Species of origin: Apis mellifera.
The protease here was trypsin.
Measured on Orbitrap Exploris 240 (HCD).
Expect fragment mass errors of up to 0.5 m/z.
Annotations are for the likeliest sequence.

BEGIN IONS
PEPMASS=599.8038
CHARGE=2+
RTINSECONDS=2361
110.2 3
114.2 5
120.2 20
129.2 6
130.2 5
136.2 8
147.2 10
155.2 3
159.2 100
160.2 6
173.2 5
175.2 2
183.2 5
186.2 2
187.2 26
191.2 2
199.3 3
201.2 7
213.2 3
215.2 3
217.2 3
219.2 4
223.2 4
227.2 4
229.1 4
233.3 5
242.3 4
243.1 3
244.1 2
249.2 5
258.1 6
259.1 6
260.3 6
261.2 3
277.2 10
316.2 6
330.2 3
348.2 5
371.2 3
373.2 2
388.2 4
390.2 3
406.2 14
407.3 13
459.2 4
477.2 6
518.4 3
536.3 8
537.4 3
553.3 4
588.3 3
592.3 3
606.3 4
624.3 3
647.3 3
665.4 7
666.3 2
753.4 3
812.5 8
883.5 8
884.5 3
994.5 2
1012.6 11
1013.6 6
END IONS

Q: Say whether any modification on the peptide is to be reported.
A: No.

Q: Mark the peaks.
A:
147.2,y1 +K
260.3,y2 +I
407.3,y3 +F
536.3,y4 +E
665.4,y5 +E
812.5,y6 +F
883.5,y7 +A
1012.6,y8 +E
187.2,b2 +SV
316.2,b3 +E
129.2,y1-H2O
242.3,y2-H2O
518.4,y4-H2O
647.3,y5-H2O
994.5,y8-H2O
159.2,a2
120.2,F immonium
537.4,y4 M+1
666.3,y5 M+1
884.5,y7 M+1
1013.6,y8 M+1

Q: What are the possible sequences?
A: SVEAFEEFIK (high)

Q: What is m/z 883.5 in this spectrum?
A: Identity of m/z 883.5: y7 - the last 7 residues (AFEEFIK), charge 1+.

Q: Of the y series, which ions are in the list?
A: y1, y2, y3, y4, y5, y6, y7 and y8.

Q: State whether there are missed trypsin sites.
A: None present.

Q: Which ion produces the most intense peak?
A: The peak at m/z 159.2 comes from a2, that is, the first 2 residues (SV), charge 1+, minus CO.